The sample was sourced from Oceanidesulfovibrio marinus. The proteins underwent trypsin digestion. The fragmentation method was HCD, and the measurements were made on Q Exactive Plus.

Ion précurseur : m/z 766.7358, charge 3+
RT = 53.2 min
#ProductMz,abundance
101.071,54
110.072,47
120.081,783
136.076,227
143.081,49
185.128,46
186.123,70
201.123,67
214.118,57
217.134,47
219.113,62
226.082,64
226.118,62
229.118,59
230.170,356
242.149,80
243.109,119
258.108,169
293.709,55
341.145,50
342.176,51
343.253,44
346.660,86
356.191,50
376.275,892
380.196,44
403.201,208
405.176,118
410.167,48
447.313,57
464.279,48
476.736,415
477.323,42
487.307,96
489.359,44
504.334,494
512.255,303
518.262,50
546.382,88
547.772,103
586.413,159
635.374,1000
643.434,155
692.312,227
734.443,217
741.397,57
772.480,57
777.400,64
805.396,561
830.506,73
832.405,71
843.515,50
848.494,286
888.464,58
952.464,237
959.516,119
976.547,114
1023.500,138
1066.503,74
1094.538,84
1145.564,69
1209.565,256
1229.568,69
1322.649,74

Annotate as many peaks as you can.
y(1) at 376.28; y(2) at 504.33; y(3) at 635.37; y(4) at 734.44; y(6) at 976.55; b(4) at 692.31; b(5) at 805.40; b(6) at 952.46; b(7) at 1023.50; b(8) at 1094.54; b(9) at 1209.57; b(10) at 1322.65; y(2)-NH3 at 487.31; y(6)-NH3 at 959.52; b(5)-CH4SO at 741.40; b(6)-CH4SO at 888.46; b(9)-CH4SO at 1145.56; a(5) at 777.40; internal AA at 143.08; internal NV-CO at 186.12; internal DL-CO at 201.12; internal NV at 214.12; internal FA at 219.11; internal DL at 229.12; internal LQ at 242.15; internal QN at 243.11; internal AAD at 258.11; internal QNV at 342.18; internal LQN at 356.19; internal FAAD at 405.18; imm Q at 101.07; imm F at 120.08; intact tag at 230.17

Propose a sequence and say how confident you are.
[TMT6plex]-DM[Oxidation]AELFAADLQNVMQK[TMT6plex] (very strong)